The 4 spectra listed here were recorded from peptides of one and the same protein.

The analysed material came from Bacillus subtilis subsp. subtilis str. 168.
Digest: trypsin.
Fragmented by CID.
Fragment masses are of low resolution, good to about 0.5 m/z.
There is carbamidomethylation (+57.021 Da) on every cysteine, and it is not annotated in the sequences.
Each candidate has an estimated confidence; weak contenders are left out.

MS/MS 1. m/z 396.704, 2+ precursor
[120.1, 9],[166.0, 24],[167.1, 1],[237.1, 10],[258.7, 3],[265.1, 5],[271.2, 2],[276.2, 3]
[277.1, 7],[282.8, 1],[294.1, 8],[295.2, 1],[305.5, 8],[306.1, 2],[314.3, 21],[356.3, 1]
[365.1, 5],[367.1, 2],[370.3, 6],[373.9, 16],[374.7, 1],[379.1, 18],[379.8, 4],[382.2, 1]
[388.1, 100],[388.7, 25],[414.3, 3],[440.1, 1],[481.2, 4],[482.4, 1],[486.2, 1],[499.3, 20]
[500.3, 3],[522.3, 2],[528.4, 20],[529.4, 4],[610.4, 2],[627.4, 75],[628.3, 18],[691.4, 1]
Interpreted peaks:
120.1: imm(F)
166.0: y(1)
271.2: b(3)
276.2: y(2)-H2O
277.1: y(2)-NH3
294.1: y(2)
314.3: b(6)^2
370.3: b(4)
388.1: precursor-H2O^2
388.7: precursor-NH3^2
481.2: b(5)-H2O
482.4: b(5)-H2O isotope
499.3: b(5)
500.3: b(5) isotope
627.4: b(6)
628.3: b(6) isotope
Match: GGRVEQF
Conf.: 95%

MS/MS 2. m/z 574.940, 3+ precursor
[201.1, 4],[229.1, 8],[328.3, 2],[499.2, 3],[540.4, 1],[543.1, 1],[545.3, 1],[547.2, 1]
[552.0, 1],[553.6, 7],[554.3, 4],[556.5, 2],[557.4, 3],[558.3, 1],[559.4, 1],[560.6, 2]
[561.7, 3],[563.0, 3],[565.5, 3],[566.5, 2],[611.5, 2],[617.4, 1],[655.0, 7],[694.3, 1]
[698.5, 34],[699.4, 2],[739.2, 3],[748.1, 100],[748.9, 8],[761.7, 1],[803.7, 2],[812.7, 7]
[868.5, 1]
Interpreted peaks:
201.1: a(2)
229.1: b(2)
499.2: y(13)^3
611.5: y(10)^2
655.0: y(11)^2
698.5: y(12)^2
748.1: y(13)^2
812.7: y(14)^2
868.5: y(7)
Match: VEVSSDTHPFYTGRQ
Conf.: 99%

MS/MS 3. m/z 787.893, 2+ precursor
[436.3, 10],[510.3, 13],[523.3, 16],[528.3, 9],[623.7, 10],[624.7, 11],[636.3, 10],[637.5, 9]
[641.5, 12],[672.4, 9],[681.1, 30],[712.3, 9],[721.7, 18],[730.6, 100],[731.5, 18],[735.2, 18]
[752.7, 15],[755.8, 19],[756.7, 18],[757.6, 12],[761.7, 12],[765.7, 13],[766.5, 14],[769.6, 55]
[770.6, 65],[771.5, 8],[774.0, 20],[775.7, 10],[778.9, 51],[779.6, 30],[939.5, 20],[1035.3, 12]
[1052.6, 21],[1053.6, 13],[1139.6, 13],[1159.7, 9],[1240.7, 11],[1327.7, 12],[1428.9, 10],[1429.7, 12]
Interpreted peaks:
436.3: y(4)
523.3: y(5)
636.3: b(6)
681.1: y(12)^2
730.6: y(13)^2
766.5: y(7)-NH3
778.9: precursor-H2O^2
939.5: b(8) or y(8)
1052.6: b(9)
1053.6: b(9) isotope
1139.6: b(10)
1159.7: y(10)
1240.7: b(11)
1327.7: b(12)
1428.9: b(13)
1429.7: b(13) isotope
Match: DVNSGYRFLSTSTK
Conf.: 99%

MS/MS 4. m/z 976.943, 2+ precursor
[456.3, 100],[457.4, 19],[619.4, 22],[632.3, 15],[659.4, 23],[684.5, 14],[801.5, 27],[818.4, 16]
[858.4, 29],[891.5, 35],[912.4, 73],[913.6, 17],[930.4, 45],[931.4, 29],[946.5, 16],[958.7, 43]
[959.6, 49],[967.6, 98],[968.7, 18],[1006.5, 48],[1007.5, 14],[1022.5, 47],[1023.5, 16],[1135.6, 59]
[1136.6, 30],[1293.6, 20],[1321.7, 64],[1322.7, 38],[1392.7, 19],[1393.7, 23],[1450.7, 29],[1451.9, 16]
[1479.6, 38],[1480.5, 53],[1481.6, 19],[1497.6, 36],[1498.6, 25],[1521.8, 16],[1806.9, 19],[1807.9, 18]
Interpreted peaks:
456.3: y(4)
457.4: y(4) isotope
619.4: y(5)
632.3: b(6)
818.4: b(7)
891.5: y(8)
967.6: precursor-H2O^2
1006.5: y(9)
1007.5: y(9) isotope
1135.6: y(10)
1136.6: y(10) isotope
1321.7: y(11)
1322.7: y(11) isotope
1450.7: y(12)
1451.9: y(12) isotope
1479.6: b(13)-H2O
1480.5: b(13)-NH3
1481.6: b(13)-NH3 isotope
1497.6: b(13)
1498.6: b(13) isotope
1521.8: y(13)
1806.9: b(16)
1807.9: b(16) isotope
Match: SNETAEWEDGNTYPVIK
Conf.: 99%

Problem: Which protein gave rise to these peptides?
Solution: Large ribosomal subunit protein bL31B (rpmE2, O34967).

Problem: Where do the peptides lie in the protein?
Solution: DVNSGYRFLSTSTK (16-29), SNETAEWEDGNTYPVIK (31-47), VEVSSDTHPFYTGRQ (48-62), GGRVEQF (68-74).

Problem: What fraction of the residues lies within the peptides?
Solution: 65% of the protein: 53 of 82 residues.